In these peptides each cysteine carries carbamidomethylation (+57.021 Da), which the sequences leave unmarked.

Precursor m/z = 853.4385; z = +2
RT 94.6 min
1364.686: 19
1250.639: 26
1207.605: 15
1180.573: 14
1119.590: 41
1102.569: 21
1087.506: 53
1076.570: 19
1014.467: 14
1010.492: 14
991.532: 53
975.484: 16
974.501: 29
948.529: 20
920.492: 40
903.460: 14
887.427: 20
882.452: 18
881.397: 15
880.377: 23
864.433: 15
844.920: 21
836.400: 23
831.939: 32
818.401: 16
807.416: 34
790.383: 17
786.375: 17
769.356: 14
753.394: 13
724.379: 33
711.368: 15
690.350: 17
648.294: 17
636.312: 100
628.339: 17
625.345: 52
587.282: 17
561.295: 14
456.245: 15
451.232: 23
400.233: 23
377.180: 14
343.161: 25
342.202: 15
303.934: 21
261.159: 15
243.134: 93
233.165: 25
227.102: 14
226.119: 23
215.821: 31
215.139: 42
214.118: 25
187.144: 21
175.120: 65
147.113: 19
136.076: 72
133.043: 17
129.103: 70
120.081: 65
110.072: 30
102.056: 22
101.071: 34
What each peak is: {"immonium Q": 101.071, "immonium E": 102.056, "immonium F": 120.081, "y1": 175.120, "int. VN": 214.118, "a2": 215.139, "b2": 243.134, "b3": 342.202, "int. EVN": 343.161, "y3": 451.232, "b4": 456.245, "b5": 587.282, "b11 2+": 628.339, "y5": 636.312, "b7-NH3": 769.356, "b7": 786.375, "y6-NH3": 790.383, "y6": 807.416, "parent-NH3 2+": 844.920, "b8-NH3": 882.452, "y7-NH3": 903.460, "y7": 920.492, "y8-NH3": 974.501, "y8": 991.532, "y9-NH3": 1102.569, "y9": 1119.590, "y10": 1250.639, "y11": 1364.686}
ID: LEVNMQALK(carb)GQFER 90%
Modifications: carbamylation on K9
Precursor mass error: +0.4 ppm
Explained intensity: 52%
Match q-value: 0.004
Source protein: Myosin-11 (Myh11, O08638)
Position in protein: 1565-1578
Taxon: Mus musculus
Stretches of unproven order: L1-E2, G10-Q11, F12-E13

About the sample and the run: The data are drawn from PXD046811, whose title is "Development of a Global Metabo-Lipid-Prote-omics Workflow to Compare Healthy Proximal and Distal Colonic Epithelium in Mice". Sampled organism(s): Mus musculus. Recorded for this sample: genotype: wild type; health: healthy. The proteins were cleaved with trypsin. These are HCD spectra acquired on Q Exactive HF-X.